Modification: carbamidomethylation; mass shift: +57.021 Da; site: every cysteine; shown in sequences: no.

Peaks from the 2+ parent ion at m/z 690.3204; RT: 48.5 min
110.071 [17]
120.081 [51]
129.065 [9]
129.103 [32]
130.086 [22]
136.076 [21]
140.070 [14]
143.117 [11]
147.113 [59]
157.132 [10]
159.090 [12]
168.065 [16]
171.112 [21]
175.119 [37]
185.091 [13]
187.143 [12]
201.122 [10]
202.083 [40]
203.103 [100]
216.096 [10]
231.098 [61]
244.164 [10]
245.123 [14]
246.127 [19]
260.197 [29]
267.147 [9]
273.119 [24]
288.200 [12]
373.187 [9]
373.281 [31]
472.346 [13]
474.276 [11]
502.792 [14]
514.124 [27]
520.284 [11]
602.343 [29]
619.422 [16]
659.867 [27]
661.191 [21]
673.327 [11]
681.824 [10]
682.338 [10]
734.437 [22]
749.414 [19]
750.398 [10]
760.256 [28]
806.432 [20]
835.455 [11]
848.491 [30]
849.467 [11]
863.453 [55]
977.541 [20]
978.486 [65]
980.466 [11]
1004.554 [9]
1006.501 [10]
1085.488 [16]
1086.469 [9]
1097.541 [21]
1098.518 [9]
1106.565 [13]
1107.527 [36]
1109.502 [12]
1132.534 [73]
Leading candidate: SGGAEDGGFGAWLR
Chance of being right: 99%
Mods: none; Elemental formula: C60H86N18O20; Precursor mass error: -0.2 ppm; Cleavages seen: 10 of 13; Measured neutral mass: 1378.626 Da
Matched peaks:
- immonium F, 120.081
- immonium W, 159.090
- y1+, 175.119
- b3+, 202.083
- a4+, 245.123
- b4+, 273.119
- y2+, 288.200
- y3+, 474.276
- y5+, 602.343
- y6+, 749.414
- y7+, 806.432
- y8+, 863.453
- y9+, 978.486
- y10+, 1107.527

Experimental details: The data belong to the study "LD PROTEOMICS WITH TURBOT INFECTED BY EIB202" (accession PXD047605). The sample originates from Scophthalmus maximus. Recorded for this sample: material: liver lipid droplets; time: 48 hours post-injection; treatment: PBS injection (control). Protein digestion was performed with trypsin. Instrument and fragmentation method: Q Exactive HF, HCD.